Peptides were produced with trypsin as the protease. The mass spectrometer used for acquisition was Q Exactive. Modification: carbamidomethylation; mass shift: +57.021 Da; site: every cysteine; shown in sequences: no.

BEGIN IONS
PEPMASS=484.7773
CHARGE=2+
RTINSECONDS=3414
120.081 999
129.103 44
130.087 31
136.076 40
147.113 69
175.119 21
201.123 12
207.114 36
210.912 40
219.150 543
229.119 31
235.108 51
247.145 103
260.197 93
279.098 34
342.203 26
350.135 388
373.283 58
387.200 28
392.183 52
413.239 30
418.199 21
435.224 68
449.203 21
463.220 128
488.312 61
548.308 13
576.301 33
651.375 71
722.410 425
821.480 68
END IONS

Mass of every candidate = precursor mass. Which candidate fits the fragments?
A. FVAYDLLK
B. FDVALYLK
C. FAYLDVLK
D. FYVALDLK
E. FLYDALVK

Option A: FVAYDLLK. b and y ions that find a matching peak: 8 for A, 3 for B, 3 for C, 4 for D and 2 for E.

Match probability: 0.99
Peak labels: imm F (120.08), y1-H2O (129.10), y1-NH3 (130.09), imm Y (136.08), y1 (147.11), int(DL-CO) (201.12), int(AY-CO) (207.11), a2 (219.15), int(DL) (229.12), int(AY) (235.11), b2 (247.15), y2 (260.20), int(YD) (279.10), int(DLL) (342.20), int(AYD) (350.14), y3 (373.28), int(YDL) (392.18), int(VAYD) (449.20), int(AYDL) (463.22), y4 (488.31), y5 (651.38), y6 (722.41), y7 (821.48)